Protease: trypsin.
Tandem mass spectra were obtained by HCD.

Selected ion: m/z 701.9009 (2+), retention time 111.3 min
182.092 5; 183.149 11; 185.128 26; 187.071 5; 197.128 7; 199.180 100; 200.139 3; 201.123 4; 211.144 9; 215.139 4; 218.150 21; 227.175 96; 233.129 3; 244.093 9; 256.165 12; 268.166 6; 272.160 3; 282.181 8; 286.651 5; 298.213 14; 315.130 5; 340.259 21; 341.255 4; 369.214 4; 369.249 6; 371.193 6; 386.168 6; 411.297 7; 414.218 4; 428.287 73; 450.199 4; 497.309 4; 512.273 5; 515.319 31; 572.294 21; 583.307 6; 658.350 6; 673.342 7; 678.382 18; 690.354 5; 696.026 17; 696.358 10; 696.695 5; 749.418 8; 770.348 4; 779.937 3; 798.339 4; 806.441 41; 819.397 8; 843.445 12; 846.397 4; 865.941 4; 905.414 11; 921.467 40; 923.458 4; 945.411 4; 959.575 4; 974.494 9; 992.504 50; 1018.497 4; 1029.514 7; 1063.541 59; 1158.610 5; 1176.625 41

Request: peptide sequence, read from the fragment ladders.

Neutral mass 1401.787 Da (precursor m/z 701.9009, 2+).

The y ladder begins at 19.018 (water plus a proton) and is read from the C-terminus:
y2 218.150: +199.132 = a gap (could be A + K, in either order)
y4 428.287: +210.137 = a gap (could be L/I + P, in either order)
y5 515.319: +87.032 = S
y6 678.382: +163.063 = Y
y7 749.418: +71.036 = A
y8 806.441: +57.023 = G
y9 921.467: +115.026 = D
y10 992.504: +71.037 = A
y11 1063.541: +71.037 = A
y12 1176.625: +113.084 = L/I
End of the y ladder to MH+: 226.17 = tentatively L/I + L/I

With a proton (1.007) as the starting point, the b ladder from the N-terminus reads:
b2 227.175: +226.168 = tentatively L/I + L/I
b3 340.259: +113.084 = L/I
b4 411.297: +71.038 = A

These steps get as far as {226.168}LAADGAYS{210.137}{199.132}, leaving the gaps open. Each L may be isoleucine.

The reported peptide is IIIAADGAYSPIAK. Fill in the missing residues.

The gap of 226.168 is II, calculated 226.168.
The gap of 210.137 is PI, calculated 210.137.
The gap of 199.132 is AK, calculated 199.132.
The peptide's calculated mass is 1401.787 Da.

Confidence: very high, 99%
Ions assigned: 199.180 -> a2, 227.175 -> b2, 428.287 -> y4, 1063.541 -> y11, 992.504 -> y10, 806.441 -> y8, 1176.625 -> y12, 921.467 -> y9, 515.319 -> y5, 185.128 -> int. IA, 340.259 -> b3, 218.150 -> y2, 678.382 -> y6, 298.213 -> int. IIA, 256.165 -> int. IAA, 183.149 -> int. PI-CO, 244.093 -> int. ADG, 211.144 -> int. PI, 974.494 -> y10-H2O, 282.181 -> int. PIA, 749.418 -> y7, 411.297 -> b4, 369.249 -> int. IIAA, 371.193 -> int. IAAD, 187.071 -> int. AD, 1158.610 -> y12-H2O, 315.130 -> int. AADG, 497.309 -> y5-H2O, 369.214 -> int. SPIA, 201.123 -> y2-NH3, 200.139 -> y2-H2O